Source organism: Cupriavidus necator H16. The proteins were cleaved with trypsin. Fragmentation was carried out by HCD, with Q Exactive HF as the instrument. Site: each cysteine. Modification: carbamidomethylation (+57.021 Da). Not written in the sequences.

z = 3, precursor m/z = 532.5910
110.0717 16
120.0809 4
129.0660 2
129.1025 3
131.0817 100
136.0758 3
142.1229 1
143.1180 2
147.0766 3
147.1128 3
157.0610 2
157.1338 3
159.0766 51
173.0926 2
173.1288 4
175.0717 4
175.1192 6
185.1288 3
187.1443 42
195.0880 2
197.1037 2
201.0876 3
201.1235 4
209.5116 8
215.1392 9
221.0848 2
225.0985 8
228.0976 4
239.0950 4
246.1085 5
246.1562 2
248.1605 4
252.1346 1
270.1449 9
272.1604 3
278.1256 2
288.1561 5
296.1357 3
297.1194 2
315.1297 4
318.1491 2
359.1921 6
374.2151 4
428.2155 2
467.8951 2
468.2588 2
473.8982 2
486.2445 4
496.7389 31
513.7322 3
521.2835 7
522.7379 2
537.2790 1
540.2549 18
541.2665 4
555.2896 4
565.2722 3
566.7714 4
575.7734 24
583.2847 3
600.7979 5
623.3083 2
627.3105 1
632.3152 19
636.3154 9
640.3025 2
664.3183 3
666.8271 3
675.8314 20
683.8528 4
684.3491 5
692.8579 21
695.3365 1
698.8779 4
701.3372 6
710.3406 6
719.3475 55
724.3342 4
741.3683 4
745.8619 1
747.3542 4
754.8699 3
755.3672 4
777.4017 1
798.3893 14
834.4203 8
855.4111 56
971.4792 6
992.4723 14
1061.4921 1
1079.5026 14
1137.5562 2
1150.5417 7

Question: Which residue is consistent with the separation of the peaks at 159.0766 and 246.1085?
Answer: The match is serine (S): gap 87.0319, residue mass 87.0320.

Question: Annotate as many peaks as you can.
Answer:
m/z 175.1192: y1 +R
m/z 246.1562: y2 +A
m/z 374.2151: y3 +Q
m/z 521.2835: y4 +F
m/z 684.3491: y5 +Y
m/z 741.3683: y6 +G
m/z 992.4723: y9 +HGG
m/z 496.7389: y9^2+
m/z 1079.5026: y10 +S
m/z 540.2549: y10^2+
m/z 1150.5417: y11 +A
m/z 575.7734: y11^2+
m/z 632.3152: y12^2+ +L
m/z 675.8314: y13^2+ +S
m/z 719.3475: y14^2+ +S
m/z 754.8699: y15^2+ +A
m/z 159.0766: b2 +SA
m/z 246.1085: b3 +S
m/z 1061.4921: y10-18
m/z 566.7714: y11-18^2+
m/z 623.3083: y12-18^2+
m/z 666.8271: y13-18^2+
m/z 710.3406: y14-18^2+
m/z 745.8619: y15-18^2+
m/z 228.0976: b3-18
m/z 315.1297: b4-18
m/z 131.0817: a2
m/z 147.0766: internal SS-28
m/z 157.0610: internal SS-18
m/z 157.1338: internal LA-28
m/z 173.1288: internal SL-28
m/z 175.0717: internal SS
m/z 185.1288: internal LA
m/z 195.0880: internal HG
m/z 197.1037: internal SH-28
m/z 201.1235: internal SL
m/z 225.0985: internal SH
m/z 270.1449: internal SSL-18
m/z 272.1604: internal SLA
m/z 278.1256: internal ASH-18
m/z 288.1561: internal SSL
m/z 296.1357: internal ASH
m/z 359.1921: internal ASSL
m/z 110.0717: imm H
m/z 120.0809: imm F
m/z 136.0758: imm Y
m/z 755.3672: y15^2+ iso1

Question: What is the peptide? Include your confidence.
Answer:
* SASSLASHGGGYFQAR: 99%